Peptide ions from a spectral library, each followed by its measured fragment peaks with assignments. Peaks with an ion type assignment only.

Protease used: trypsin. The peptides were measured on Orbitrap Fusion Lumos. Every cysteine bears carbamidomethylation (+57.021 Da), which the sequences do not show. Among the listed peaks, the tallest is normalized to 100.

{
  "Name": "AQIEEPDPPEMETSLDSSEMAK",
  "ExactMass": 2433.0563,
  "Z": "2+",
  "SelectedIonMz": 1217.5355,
  "masses": [129.102, 147.112, 183.076, 185.092, 195.113, 199.107, 200.103, 213.086, 215.139, 218.149, 227.102, 241.082, 243.133, 259.093, 296.158, 313.186, 324.154, 349.189, 354.166, 358.142, 372.176, 425.204, 442.225, 455.195, 487.186, 536.237, 565.268, 571.270, 584.239, 652.296, 667.276, 685.286, 767.321, 817.361, 880.409, 967.442, 1068.480, 1197.525, 1328.572, 1554.655, 1633.710, 1651.715, 1863.784],
  "heights": [2, 5, 18, 3, 3, 3, 76, 12, 5, 7, 4, 4, 20, 11, 3, 22, 7, 7, 4, 4, 16, 3, 14, 5, 4, 4, 4, 5, 9, 15, 4, 5, 13, 3, 8, 12, 11, 9, 5, 17, 9, 100, 3],
  "label": ["y1-H2O", "y1", "b2-NH3", "int(PD-CO)", "int(PP)", "int(EP-CO)", "b2", "int(PD)", "int(IE-CO)", "y2", "int(EP)", "int(EE-H2O)", "int(IE)", "int(EE)", "b3-NH3", "b3", "int(PPE)", "y3", "int(IEE-H2O)", "int(PEM)", "int(IEE)", "b4-NH3", "b4", "int(PPEM)", "int(PEME)", "int(PDPPE)", "y5", "b5", "int(PPEME)", "y6", "int(PDPPEM)", "int(PPEMET)", "y7", "y15-H2O++", "b8", "y9", "y10", "y11", "y12", "b14", "y15-H2O", "y15", "y17"]
}
Confidence in the match: 0.99

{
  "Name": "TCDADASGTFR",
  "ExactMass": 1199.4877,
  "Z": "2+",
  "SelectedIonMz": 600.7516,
  "masses": [175.118, 244.074, 262.085, 377.111, 567.289, 638.326, 753.354, 824.388, 939.415],
  "heights": [14, 30, 29, 10, 18, 47, 42, 45, 100],
  "label": ["y1", "b2-H2O", "b2", "b3", "y5", "y6", "y7", "y8", "y9"]
}
Confidence in the match: 0.99